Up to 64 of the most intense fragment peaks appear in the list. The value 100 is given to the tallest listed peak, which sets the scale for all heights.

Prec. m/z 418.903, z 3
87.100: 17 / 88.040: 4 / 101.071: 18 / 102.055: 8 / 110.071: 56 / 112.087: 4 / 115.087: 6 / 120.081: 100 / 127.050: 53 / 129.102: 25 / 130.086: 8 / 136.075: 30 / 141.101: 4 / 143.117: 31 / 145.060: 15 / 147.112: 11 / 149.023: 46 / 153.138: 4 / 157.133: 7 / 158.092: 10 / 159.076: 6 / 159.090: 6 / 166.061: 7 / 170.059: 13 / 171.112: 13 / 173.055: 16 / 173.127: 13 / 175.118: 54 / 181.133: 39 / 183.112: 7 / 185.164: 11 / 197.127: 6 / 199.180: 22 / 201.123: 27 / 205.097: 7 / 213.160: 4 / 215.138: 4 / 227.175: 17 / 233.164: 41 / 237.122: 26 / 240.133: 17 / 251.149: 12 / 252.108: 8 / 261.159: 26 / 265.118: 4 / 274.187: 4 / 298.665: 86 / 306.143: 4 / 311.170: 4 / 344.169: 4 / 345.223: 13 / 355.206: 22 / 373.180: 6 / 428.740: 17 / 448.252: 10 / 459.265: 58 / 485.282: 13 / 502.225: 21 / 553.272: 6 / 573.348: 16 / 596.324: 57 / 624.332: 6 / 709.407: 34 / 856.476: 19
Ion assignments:
175.118 → y(1)
274.187 → y(2)
345.223 → y(3)
459.265 → y(4)
596.324 → y(5)
298.665 → y(5)^2
709.407 → y(6)
355.206 → y(6)^2
856.476 → y(7)
428.740 → y(7)^2
485.282 → y(8)^2
173.055 → b(2)
158.092 → y(1)-17
145.060 → a(2)
143.117 → internal AV-28
171.112 → internal AV
199.180 → internal IL-28
227.175 → internal IL
233.164 → internal LF-28
251.149 → internal LH
252.108 → internal HN
261.159 → internal LF
88.040 → immonium D
110.071 → immonium H
112.087 → immonium R-17
120.081 → immonium F
Best candidate: GDILFLHNAVR
Confidence: 99%
Other possibilities: n/a
Calculated monoisotopic mass: 1253.6881 Da
Bonds covered: 9 of 10
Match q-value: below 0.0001
Precursor neutral mass: 1253.687 Da

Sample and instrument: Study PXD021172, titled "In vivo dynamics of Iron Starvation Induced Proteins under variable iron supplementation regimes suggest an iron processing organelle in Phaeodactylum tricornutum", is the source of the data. Species sampled: Phaeodactylum tricornutum. Recorded for this sample: material: cells. Proteins were proteolysed with trypsin. Spectra were acquired on Q Exactive Plus.